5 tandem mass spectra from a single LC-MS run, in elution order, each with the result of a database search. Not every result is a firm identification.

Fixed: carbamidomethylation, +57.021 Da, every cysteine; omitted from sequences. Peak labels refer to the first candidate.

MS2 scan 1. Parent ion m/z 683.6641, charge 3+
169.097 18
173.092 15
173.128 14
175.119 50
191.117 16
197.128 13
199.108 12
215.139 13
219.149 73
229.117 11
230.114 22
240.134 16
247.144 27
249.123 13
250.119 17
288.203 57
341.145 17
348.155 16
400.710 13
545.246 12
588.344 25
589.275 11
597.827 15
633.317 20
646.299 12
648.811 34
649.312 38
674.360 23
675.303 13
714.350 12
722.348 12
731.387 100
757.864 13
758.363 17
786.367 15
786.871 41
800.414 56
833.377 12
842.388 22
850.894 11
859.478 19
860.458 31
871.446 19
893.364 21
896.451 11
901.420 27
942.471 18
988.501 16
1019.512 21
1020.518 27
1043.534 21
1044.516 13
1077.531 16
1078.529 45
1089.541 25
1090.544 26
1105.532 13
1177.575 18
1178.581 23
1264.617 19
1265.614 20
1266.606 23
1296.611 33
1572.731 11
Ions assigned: 400.710 -> y7++, 545.246 -> b10-H2O++, 588.344 -> y5, 589.275 -> b5, 646.299 -> b6, 722.348 -> y14-NH3++, 800.414 -> y7, 871.446 -> y8, 893.364 -> b8, 942.471 -> y9, 1043.534 -> y10
Candidate: RGDLM[Oxidation]GCSITAAPN[Deamidated]QIEAK
Estimated confidence: 75%

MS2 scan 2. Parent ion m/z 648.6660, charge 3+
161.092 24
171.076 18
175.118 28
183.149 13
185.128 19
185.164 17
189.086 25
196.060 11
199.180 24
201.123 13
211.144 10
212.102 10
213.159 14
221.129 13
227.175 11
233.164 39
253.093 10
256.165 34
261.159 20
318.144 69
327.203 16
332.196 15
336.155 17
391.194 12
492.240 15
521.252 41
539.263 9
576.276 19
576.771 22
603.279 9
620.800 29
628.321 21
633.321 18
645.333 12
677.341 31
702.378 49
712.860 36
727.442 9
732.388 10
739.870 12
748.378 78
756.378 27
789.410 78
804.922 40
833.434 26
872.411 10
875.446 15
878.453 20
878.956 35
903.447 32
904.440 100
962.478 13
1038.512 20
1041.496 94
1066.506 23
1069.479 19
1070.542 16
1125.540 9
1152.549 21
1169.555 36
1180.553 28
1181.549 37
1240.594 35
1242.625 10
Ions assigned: nothing assigned
Candidate: no reliable match

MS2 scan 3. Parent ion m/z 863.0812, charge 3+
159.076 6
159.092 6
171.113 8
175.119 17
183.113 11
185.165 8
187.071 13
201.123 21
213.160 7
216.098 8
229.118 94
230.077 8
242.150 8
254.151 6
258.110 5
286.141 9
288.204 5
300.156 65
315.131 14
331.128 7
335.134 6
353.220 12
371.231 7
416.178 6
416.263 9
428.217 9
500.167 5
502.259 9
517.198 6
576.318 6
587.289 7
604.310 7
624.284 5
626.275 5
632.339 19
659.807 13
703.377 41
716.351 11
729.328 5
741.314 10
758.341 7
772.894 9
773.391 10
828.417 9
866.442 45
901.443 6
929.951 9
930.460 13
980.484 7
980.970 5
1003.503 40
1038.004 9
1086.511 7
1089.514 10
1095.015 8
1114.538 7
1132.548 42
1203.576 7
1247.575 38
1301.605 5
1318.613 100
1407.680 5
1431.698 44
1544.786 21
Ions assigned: nothing assigned
Candidate: unidentified

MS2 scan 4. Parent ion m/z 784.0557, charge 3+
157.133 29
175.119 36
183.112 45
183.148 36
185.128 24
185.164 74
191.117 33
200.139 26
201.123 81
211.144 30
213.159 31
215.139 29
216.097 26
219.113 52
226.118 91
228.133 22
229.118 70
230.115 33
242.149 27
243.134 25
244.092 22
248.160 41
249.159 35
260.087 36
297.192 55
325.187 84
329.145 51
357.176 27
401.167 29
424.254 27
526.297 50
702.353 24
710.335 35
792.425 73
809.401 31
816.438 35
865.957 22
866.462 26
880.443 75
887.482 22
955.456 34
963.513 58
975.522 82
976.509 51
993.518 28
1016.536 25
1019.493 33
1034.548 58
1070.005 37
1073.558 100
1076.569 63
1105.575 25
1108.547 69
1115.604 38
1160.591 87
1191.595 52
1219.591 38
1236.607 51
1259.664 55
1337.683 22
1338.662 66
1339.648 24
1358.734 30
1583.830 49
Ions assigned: 201.123 -> a2, 226.118 -> int(PGA), 228.133 -> int(GAV), 229.118 -> b2, 248.160 -> y2, 260.087 -> int(GN[Deamidated]S), 325.187 -> int(PGAV), 401.167 -> b4, 424.254 -> int(PGAVV), 792.425 -> y15++, 865.957 -> y16++, 866.462 -> y16++ 13C, 976.509 -> y8, 1073.558 -> y9, 1160.591 -> y10, 1259.664 -> y11, 1358.734 -> y12, 1583.830 -> y15
Candidate: LDGN[Deamidated]SMFPGAVVSPHYDSLLTK isolated at M+1
Estimated confidence: 90%
Mods: deamidation on N4 | Calculated mass: 2348.1358 Da | Bond coverage: 10 of 21

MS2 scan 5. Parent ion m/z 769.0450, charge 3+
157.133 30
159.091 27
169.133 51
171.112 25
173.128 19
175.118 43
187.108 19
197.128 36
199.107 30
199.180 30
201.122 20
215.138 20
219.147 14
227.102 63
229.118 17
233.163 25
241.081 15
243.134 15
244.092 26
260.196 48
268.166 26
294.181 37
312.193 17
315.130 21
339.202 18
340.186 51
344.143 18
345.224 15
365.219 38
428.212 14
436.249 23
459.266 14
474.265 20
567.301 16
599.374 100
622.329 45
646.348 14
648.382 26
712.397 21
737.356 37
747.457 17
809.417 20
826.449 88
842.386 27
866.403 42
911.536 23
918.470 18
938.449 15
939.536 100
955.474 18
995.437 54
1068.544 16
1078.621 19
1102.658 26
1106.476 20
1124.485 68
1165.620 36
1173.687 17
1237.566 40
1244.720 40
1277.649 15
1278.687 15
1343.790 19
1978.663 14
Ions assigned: 157.133 -> a2, 175.118 -> y1, 315.130 -> int(NEA), 344.143 -> int(LN[Deamidated]D), 345.224 -> y3, 428.212 -> b4, 459.266 -> y4, 622.329 -> y5, 737.356 -> y6, 842.386 -> b8, 866.403 -> y7, 938.449 -> b9-NH3, 955.474 -> b9, 995.437 -> y8, 1068.544 -> b10, 1106.476 -> y9-H2O, 1124.485 -> y9, 1237.566 -> y10
Candidate: AINEALN[Deamidated]DLLIEEEDYNGLR
Estimated confidence: 90%
Mods: deamidation on N7 | Calculated mass: 2304.1121 Da | Bond coverage: 12 of 19

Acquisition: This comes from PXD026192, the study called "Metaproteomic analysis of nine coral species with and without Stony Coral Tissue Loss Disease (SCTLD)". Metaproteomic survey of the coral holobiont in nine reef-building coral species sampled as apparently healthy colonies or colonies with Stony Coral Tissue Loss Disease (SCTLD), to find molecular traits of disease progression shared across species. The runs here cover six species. Coral skeleton with tissue was lysed in 5% SDS by brushing and tip sonication, then reduced (DTT), alkylated (CAA) and trypsin-digested on micro S-traps; label-free bottom-up LC-MS/MS on an Orbitrap Fusion Lumos. The digesting enzyme was trypsin. Acquired on Orbitrap Fusion Lumos.